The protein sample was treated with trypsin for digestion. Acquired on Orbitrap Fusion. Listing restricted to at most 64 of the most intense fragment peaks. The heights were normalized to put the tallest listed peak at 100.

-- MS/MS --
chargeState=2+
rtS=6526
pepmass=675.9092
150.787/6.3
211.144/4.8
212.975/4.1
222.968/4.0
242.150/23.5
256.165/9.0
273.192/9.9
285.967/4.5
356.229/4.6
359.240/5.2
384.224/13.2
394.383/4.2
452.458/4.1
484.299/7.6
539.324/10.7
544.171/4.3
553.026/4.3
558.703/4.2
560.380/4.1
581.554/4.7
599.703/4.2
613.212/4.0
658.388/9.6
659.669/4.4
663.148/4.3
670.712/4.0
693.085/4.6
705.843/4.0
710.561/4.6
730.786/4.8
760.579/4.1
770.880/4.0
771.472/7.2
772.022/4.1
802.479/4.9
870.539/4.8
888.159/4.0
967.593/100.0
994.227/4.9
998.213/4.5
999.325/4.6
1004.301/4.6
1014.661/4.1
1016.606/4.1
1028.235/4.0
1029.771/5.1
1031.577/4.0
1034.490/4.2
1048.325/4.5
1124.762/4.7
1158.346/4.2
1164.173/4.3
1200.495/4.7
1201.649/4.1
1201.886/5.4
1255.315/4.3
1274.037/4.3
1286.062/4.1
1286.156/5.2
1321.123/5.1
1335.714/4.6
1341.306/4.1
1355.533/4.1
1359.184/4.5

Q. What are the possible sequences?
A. AALQPVLAEVLAR (almost certain)

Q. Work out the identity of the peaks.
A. 256.165 [b3], 356.229 [a4], 359.240 [y3], 384.224 [b4], 484.299 [y9(2+)], 539.324 [y10-H2O(2+)], 658.388 [y6], 771.472 [y7], 870.539 [y8], 967.593 [y9]

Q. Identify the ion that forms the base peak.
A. It is y9 at m/z 967.593: the last 9 residues (PVLAEVLAR), charge 1+.

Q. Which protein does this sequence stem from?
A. G domain-containing protein (CHLRE_14g616600v5, A0A2K3CXP1), residues 746 to 758.

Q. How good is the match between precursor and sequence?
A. Theory gives m/z 675.9088; the error is then +0.6 ppm.

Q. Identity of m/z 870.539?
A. Ion: y8. m/z: 870.539. Corresponds to the last 8 residues (VLAEVLAR), charge 1+.